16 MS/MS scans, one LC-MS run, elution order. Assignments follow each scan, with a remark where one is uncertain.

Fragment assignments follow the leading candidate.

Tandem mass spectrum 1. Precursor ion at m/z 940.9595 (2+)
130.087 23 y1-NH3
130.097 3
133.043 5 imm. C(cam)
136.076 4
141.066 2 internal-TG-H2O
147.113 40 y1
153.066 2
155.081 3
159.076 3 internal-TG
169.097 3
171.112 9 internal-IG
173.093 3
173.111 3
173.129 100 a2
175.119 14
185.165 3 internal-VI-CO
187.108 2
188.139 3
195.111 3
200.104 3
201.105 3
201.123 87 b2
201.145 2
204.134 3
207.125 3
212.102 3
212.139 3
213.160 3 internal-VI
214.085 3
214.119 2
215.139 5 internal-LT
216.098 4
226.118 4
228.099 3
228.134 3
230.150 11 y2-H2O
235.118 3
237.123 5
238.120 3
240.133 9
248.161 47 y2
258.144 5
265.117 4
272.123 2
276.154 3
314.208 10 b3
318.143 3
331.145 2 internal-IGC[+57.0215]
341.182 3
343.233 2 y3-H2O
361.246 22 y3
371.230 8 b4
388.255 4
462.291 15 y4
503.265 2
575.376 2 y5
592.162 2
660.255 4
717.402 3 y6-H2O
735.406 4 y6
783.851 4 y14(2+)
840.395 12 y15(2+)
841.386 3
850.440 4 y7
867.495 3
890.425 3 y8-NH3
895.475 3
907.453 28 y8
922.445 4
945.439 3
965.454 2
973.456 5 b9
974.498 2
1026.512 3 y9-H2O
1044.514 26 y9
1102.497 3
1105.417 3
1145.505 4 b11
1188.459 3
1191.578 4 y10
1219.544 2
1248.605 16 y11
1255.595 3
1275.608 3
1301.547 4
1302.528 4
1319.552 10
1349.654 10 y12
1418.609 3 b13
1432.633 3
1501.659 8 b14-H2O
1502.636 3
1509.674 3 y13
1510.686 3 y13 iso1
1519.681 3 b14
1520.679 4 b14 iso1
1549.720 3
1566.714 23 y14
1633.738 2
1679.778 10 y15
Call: TVIGC[+57.0215]TGFHGDC[+57.0215]LTLTK as its M+1 isotope
Confidence: almost certain, 99%
Lower-ranked matches: -

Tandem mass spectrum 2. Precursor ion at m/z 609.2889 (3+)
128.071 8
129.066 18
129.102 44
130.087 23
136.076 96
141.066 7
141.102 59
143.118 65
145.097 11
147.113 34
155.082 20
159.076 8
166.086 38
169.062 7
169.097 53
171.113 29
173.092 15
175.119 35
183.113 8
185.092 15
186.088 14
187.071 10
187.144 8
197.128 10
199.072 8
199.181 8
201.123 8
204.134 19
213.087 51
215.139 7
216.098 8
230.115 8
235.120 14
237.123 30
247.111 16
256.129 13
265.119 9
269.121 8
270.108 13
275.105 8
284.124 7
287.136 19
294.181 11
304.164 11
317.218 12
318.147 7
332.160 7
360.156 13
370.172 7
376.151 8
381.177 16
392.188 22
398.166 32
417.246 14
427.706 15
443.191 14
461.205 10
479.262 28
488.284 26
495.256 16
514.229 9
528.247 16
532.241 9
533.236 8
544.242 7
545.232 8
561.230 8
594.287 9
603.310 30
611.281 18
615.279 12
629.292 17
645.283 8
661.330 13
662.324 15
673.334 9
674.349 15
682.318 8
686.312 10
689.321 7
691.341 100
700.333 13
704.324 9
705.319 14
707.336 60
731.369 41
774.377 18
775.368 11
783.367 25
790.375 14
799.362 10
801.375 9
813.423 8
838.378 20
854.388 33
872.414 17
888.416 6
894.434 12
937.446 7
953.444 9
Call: unknown

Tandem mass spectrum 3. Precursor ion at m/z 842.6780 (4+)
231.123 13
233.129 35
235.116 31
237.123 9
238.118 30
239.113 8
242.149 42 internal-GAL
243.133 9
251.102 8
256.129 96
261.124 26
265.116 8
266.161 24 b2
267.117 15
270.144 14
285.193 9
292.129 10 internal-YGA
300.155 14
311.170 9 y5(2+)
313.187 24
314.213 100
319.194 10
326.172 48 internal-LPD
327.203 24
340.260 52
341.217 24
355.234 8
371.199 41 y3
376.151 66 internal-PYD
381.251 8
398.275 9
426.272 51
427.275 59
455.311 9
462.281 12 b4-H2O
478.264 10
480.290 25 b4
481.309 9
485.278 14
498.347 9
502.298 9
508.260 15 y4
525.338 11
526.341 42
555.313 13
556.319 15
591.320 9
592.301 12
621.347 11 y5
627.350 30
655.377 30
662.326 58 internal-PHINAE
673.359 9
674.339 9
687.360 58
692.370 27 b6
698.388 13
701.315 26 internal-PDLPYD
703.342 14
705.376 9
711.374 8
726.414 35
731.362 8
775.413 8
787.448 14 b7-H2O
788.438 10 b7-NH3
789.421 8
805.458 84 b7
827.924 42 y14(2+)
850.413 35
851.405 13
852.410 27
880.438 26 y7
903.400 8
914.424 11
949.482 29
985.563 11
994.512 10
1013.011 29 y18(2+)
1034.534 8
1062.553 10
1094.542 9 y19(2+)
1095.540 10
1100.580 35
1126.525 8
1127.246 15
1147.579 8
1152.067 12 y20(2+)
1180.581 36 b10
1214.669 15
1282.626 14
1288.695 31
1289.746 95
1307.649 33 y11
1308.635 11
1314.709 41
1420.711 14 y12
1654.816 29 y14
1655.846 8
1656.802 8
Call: KHTLPDLPYDYGALEPHINAEIMQLHHSK
Confidence: almost certain, 99%
Lower-ranked matches: -

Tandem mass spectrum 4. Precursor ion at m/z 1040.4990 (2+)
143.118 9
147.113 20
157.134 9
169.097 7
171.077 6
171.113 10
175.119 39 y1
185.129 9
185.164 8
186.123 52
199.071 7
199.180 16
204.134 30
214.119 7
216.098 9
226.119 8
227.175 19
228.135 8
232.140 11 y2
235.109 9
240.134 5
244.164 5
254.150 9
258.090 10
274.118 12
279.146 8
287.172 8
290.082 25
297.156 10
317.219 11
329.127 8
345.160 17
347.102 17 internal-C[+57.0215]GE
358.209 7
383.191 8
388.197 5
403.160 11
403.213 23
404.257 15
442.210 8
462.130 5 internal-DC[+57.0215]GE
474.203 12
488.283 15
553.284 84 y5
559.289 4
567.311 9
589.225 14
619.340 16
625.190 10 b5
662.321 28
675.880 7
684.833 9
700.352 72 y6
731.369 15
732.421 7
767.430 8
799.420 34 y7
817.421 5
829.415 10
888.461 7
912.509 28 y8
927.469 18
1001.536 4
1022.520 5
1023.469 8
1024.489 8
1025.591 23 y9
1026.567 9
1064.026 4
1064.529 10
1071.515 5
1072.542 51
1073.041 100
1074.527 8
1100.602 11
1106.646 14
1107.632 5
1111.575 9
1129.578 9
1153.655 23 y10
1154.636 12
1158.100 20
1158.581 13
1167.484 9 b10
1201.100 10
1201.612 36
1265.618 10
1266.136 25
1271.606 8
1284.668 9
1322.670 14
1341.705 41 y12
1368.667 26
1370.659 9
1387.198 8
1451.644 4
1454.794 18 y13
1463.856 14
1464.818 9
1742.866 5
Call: YDC[+57.0215]GELGMQLLVFPSHGR as its M+1 isotope
Confidence: almost certain, 99%
Lower-ranked matches: -

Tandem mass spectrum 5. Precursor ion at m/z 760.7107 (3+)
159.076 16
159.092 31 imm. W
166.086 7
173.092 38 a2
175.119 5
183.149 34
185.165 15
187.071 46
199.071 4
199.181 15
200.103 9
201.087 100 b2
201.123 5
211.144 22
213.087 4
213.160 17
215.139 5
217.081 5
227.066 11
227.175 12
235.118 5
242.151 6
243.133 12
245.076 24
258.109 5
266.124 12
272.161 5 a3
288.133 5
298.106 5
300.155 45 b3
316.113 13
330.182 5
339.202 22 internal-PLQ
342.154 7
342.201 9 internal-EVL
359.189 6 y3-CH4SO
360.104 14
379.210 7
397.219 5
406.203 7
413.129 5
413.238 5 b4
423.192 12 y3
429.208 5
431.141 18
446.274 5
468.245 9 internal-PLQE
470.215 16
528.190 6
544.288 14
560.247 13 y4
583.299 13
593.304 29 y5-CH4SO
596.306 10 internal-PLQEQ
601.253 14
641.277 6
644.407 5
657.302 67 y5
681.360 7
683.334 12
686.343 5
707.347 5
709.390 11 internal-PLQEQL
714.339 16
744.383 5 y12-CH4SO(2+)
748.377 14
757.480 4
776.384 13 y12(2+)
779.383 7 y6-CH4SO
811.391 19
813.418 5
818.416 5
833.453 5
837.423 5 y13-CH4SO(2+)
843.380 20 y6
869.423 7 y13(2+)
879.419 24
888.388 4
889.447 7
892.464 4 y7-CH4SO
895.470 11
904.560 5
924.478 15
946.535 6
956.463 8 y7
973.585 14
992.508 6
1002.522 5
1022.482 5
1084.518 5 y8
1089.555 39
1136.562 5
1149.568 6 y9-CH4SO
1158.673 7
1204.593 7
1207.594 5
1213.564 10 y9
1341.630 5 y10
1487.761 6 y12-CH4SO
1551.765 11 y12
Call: AEVLEWPLQEQLWPHM[+15.9949]EK as its M+1 isotope
Confidence: almost certain, 99%
Lower-ranked matches: -

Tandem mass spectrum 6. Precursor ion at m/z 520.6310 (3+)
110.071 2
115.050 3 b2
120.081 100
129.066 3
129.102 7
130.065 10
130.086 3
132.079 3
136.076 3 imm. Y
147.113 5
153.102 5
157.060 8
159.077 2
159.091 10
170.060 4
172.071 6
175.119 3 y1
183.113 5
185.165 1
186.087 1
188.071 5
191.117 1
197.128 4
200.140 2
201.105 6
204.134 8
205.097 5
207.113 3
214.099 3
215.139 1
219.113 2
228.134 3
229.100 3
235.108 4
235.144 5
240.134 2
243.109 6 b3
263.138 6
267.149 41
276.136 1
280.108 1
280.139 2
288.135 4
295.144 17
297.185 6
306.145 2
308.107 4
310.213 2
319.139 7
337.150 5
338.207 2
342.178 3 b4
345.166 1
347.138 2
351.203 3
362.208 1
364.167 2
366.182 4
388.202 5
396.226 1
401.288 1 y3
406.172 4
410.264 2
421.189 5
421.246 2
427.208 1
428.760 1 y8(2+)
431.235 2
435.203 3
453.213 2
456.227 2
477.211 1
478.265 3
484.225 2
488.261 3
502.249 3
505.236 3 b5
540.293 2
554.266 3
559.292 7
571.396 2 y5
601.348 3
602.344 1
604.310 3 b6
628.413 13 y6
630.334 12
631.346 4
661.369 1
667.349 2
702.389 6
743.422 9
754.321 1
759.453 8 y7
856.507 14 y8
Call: GGQVYVVPMGGLLLR as its M+1 isotope
Confidence: highly likely, 90%
Lower-ranked matches: -

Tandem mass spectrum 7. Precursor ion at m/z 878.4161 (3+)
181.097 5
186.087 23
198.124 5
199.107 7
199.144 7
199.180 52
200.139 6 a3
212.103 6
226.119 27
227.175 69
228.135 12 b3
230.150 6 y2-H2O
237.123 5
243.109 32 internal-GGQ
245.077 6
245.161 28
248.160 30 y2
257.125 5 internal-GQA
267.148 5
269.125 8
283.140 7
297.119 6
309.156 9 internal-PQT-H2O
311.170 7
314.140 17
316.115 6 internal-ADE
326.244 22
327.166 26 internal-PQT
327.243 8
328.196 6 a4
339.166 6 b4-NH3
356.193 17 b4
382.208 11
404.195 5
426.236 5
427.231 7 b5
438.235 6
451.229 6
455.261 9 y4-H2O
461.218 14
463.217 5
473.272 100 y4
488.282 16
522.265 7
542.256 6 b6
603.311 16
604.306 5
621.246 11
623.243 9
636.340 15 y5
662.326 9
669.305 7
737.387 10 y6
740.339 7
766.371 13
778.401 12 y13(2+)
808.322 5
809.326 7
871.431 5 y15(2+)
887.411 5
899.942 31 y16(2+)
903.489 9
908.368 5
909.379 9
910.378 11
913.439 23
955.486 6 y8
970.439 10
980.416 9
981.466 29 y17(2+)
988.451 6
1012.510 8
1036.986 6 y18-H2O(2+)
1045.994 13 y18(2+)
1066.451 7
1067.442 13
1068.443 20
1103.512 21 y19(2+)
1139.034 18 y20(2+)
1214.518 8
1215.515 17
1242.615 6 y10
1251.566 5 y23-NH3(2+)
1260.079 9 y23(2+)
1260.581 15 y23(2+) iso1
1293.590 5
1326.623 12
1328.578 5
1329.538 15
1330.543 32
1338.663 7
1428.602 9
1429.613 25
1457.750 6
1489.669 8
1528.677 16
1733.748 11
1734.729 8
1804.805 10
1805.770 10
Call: IGGQADEYGADALERMFATYPQTK as its M+1 isotope
Confidence: almost certain, 99%
Lower-ranked matches: -

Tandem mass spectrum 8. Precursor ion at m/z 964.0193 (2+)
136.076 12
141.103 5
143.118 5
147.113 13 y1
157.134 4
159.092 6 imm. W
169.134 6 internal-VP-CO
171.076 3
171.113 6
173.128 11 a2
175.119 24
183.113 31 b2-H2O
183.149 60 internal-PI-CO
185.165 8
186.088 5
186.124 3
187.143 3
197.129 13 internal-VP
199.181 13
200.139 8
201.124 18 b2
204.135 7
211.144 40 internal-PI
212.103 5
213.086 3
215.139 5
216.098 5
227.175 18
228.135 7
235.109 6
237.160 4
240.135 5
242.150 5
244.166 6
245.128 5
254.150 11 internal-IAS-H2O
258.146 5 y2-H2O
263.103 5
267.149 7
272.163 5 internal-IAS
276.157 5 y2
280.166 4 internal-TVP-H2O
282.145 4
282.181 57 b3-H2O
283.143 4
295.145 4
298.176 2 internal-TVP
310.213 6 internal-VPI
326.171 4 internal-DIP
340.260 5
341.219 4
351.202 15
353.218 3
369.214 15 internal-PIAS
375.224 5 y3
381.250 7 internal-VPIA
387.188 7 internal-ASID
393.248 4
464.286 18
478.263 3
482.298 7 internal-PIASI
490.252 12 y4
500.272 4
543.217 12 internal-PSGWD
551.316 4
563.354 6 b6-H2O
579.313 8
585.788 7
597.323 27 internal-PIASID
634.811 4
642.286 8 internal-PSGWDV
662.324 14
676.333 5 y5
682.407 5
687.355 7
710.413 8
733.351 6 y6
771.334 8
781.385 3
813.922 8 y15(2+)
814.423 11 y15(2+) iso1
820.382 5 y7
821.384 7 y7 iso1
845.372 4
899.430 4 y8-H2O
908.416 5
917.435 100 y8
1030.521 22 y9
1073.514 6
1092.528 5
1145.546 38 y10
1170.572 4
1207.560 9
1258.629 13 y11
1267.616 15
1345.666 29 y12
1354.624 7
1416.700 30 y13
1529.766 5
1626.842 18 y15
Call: VTVPIASIDIPSGWDVEK as its M+1 isotope
Confidence: almost certain, 99%
Lower-ranked matches: -

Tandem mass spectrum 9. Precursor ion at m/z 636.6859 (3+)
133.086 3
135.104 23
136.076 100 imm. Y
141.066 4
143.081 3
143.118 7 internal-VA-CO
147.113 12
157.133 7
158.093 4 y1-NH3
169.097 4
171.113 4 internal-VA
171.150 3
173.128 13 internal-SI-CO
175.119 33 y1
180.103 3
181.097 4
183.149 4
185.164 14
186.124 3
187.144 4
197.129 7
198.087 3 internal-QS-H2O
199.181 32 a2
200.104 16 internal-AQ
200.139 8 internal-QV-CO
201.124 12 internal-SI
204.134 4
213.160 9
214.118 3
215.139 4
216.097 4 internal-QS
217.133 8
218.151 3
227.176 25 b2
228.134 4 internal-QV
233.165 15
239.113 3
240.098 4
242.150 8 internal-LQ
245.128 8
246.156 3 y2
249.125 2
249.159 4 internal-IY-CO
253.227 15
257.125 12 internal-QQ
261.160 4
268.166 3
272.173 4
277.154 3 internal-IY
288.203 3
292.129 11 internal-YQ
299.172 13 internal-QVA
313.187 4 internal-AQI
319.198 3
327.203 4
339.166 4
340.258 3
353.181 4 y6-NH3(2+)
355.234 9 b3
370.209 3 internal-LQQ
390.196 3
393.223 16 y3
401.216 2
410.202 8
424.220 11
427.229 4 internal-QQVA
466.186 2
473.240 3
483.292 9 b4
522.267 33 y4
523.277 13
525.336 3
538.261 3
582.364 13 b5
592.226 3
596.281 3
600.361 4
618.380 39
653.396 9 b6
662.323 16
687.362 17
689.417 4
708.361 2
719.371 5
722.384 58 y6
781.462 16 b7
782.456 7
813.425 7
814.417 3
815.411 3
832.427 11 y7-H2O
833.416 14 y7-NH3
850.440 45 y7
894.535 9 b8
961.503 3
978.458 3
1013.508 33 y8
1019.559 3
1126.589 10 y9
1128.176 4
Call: LLQQVAQIYQSIEFAR as its M+1 isotope
Confidence: almost certain, 99%
Lower-ranked matches: -

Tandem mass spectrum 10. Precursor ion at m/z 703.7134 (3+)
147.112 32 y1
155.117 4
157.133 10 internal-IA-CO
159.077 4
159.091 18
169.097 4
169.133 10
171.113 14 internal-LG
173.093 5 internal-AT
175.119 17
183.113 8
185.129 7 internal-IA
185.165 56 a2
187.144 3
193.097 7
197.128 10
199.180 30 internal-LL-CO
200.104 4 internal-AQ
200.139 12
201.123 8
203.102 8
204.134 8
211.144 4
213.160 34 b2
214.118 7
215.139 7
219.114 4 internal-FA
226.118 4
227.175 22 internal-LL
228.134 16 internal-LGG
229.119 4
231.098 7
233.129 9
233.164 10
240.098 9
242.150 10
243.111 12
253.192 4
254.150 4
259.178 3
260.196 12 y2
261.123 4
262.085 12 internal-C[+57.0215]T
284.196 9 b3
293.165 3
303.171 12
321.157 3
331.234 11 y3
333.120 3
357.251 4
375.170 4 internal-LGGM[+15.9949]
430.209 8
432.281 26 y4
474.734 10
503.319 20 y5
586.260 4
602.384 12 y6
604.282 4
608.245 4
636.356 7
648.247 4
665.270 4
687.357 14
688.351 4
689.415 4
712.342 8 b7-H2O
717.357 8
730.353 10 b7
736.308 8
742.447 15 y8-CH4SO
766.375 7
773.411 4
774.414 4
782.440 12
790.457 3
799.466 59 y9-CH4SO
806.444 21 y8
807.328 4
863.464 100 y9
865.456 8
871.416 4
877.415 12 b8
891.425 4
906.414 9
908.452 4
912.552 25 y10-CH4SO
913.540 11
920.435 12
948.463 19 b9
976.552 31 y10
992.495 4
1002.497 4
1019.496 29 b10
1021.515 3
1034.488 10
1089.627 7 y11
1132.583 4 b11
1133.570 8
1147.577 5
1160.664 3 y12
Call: VIAQGC[+57.0215]TFAALLGGM[+15.9949]VATALK as its M+1 isotope
Confidence: almost certain, 99%
Lower-ranked matches: -

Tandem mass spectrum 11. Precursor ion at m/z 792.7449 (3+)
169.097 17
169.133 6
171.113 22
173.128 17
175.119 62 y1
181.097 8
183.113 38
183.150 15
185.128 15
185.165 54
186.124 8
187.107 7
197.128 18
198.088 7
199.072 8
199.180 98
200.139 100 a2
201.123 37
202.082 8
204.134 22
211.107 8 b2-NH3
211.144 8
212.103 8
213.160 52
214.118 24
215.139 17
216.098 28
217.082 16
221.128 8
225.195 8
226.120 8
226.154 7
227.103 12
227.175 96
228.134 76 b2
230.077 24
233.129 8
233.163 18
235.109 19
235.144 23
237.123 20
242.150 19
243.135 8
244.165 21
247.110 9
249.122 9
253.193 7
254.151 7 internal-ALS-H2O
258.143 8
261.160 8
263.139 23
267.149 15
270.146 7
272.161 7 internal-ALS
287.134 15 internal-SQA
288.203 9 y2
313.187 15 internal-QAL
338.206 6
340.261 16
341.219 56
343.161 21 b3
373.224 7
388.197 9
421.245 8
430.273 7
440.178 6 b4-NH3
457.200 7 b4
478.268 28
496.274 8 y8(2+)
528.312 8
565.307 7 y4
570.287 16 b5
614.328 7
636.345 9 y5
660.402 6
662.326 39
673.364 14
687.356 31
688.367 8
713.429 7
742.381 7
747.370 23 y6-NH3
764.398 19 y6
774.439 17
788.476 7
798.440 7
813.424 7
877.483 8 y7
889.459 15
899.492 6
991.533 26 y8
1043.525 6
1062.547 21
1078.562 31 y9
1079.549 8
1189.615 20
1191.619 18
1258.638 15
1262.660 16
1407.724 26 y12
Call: NLDNLSQALSELSNLQAYNLR
Confidence: more likely than not, 75%
Lower-ranked matches: -

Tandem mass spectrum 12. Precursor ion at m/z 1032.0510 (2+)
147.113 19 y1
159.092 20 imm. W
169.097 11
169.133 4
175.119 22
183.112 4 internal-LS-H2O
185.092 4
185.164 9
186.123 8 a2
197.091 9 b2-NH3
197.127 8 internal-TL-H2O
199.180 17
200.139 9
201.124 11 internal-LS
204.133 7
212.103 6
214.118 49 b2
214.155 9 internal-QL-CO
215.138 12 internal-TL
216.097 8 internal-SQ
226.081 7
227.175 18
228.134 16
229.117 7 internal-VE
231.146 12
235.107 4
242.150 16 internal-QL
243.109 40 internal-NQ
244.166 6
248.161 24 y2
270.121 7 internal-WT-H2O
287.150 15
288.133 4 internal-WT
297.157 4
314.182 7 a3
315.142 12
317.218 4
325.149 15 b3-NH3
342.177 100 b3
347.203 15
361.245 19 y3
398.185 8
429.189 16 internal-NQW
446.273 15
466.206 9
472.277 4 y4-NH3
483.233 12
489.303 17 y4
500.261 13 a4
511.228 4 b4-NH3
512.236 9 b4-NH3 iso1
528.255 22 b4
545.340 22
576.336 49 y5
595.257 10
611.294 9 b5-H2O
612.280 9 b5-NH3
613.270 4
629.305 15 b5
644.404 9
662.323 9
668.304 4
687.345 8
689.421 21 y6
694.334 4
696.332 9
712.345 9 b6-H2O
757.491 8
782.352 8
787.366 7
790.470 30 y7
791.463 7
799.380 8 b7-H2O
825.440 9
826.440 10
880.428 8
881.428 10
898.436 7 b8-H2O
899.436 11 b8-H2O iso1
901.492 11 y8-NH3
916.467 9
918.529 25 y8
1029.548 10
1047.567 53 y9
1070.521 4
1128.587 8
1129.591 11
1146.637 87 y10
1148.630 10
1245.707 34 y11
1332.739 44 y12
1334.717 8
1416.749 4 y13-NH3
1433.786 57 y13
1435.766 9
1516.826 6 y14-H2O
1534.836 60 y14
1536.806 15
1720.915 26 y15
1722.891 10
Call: VNQWTTSVVEQTLSQLTK as its M+1 isotope
Confidence: almost certain, 99%
Lower-ranked matches: -

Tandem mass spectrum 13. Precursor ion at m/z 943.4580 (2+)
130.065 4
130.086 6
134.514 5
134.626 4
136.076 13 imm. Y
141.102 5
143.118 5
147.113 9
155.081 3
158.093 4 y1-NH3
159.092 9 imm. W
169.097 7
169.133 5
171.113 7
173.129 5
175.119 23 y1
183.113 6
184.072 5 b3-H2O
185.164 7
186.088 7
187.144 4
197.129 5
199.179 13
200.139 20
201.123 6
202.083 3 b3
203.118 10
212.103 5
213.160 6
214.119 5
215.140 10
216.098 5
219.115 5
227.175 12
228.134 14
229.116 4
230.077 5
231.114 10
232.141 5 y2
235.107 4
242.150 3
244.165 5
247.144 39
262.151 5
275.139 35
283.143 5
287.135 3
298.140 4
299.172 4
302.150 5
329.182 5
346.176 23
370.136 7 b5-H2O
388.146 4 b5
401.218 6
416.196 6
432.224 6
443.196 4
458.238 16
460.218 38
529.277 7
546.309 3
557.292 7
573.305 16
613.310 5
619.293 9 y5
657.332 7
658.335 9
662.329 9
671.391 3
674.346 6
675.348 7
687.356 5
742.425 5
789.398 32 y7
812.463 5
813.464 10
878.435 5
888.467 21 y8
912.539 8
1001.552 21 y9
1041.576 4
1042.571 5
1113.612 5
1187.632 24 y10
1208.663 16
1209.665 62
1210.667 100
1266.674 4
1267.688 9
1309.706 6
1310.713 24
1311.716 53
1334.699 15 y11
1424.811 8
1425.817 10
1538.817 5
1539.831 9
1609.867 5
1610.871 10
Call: GSGADYFWLVGLNSWGR as its M+1 isotope
Confidence: almost certain, 99%
Lower-ranked matches: -

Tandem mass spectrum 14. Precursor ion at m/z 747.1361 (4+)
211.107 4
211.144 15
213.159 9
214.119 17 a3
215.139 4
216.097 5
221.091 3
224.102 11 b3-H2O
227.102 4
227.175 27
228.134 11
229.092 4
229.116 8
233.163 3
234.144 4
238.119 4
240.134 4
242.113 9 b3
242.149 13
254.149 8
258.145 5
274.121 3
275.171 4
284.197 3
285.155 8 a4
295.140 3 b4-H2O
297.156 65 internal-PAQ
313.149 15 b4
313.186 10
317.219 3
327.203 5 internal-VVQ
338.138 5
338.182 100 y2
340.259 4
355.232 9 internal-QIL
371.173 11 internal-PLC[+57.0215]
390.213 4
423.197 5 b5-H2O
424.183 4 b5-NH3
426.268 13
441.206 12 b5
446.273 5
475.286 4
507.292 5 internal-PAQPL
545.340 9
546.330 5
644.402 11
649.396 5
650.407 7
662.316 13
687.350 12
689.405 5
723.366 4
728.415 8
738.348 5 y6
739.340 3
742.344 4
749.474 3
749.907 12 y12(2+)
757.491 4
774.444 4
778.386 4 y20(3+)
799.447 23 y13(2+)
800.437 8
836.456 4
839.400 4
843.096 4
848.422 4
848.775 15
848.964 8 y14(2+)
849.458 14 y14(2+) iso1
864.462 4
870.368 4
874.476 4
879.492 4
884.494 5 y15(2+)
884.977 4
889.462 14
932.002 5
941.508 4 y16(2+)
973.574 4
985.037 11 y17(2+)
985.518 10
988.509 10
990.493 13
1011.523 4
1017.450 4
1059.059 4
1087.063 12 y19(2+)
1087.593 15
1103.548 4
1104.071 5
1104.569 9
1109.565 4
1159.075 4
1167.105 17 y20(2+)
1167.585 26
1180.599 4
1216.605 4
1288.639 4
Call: GSPAQPLC[+57.0215]GFSNAVVQILRLHGVEDYR as its M+2 isotope
Confidence: highly likely, 95%
Lower-ranked matches: GSPAQPLC[+57.0215]GFSN[+0.9840]AVVQILRLHGVEDYR as its M+1 isotope [less likely, 5%]

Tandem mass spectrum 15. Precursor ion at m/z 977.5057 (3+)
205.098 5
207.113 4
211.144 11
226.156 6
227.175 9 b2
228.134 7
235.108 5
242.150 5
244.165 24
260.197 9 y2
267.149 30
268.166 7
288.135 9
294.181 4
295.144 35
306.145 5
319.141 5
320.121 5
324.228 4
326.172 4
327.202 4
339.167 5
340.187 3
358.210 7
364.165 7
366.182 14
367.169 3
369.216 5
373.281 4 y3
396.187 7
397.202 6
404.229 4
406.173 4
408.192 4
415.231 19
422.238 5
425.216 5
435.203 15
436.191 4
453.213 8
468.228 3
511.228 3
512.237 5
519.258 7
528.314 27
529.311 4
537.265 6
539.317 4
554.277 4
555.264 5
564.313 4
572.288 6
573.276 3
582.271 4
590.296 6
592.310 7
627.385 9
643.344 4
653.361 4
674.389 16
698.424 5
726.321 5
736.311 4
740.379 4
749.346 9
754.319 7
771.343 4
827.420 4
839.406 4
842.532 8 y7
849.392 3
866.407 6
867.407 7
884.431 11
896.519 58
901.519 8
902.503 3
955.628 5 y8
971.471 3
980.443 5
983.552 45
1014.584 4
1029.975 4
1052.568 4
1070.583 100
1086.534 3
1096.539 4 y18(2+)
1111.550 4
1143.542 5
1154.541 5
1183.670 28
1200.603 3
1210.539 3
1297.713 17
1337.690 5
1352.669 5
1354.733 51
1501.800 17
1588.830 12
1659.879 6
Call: IIGPLEDGEM[+15.9949]FNQDDFHLLENIILK as its M+1 isotope
Confidence: less likely, 35%
Lower-ranked matches: -

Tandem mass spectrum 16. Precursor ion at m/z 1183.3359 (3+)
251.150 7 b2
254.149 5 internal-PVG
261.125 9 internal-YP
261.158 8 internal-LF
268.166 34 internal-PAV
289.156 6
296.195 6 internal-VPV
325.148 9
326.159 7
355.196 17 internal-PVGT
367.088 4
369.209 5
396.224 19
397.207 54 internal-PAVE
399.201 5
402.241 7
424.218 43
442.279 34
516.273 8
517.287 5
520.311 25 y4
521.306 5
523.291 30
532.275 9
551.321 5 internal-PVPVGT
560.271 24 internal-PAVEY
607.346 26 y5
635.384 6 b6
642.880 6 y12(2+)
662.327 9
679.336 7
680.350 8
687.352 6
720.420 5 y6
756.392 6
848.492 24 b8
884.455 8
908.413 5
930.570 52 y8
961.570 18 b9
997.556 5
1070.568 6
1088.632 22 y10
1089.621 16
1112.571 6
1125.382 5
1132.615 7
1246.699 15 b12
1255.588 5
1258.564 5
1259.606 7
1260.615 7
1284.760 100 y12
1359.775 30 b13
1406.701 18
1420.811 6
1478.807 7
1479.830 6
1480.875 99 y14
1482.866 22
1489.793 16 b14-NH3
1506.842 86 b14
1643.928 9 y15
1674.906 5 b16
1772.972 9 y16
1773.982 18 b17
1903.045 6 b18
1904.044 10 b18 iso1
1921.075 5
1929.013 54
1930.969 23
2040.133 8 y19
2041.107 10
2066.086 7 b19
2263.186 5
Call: IHLTGINVLGNNLFPAVEYPVPVGTPLISPYIK as its M+2 isotope
Confidence: almost certain, 99%
Lower-ranked matches: -

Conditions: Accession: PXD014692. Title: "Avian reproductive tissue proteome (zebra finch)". Sampled organism(s): Taeniopygia guttata. Gonads dounced in RIPA buffer, 150 µg protein run on NuPAGE gel, 4 molecular-weight fractions per sample, in-gel trypsin digestion, StageTip desalting; EASY-nLC 1200 C18 215-min gradient, Q Exactive HF Top20 DDA, MaxQuant LFQ. Recorded for this sample: run type: fraction series; extract: RIPA buffer protein extract, SDS-PAGE in-gel tryptic digest. The proteins were cleaved with trypsin. The spectra were recorded with HCD fragmentation.